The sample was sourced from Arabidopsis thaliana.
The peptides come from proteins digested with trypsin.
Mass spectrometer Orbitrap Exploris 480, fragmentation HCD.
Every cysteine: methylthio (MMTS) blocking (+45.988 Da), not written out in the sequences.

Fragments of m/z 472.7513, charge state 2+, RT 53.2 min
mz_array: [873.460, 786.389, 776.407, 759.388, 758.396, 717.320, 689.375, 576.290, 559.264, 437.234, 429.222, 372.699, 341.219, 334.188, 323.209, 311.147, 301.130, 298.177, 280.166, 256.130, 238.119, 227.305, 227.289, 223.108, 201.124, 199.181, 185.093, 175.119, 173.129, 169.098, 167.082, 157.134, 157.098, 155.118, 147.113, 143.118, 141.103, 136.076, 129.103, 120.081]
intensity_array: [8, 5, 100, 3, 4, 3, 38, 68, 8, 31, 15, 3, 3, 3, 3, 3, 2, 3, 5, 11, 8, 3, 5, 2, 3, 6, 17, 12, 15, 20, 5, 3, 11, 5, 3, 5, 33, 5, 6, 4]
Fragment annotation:
175.12 → y1 +R
429.22 → y3 +TH(+15.99)
576.29 → y4 +F
689.38 → y5 +I
776.41 → y6 +S
873.46 → y7 +P
437.23 → y7^2+
169.10 → b2 +AP
256.13 → b3 +S
311.15 → y2-17
559.26 → y4-17
758.40 → y6-18
759.39 → y6-17
238.12 → b3-18
141.10 → a2
157.10 → internal PS-28
167.08 → internal PS-18
173.13 → internal SI-28
185.09 → internal PS
201.12 → internal SI
280.17 → internal PSI-18
298.18 → internal PSI
120.08 → imm F
Candidate sequences:
#1 APSIFTH(+15.99)R [leaning]
Neutral mass: 943.488 Da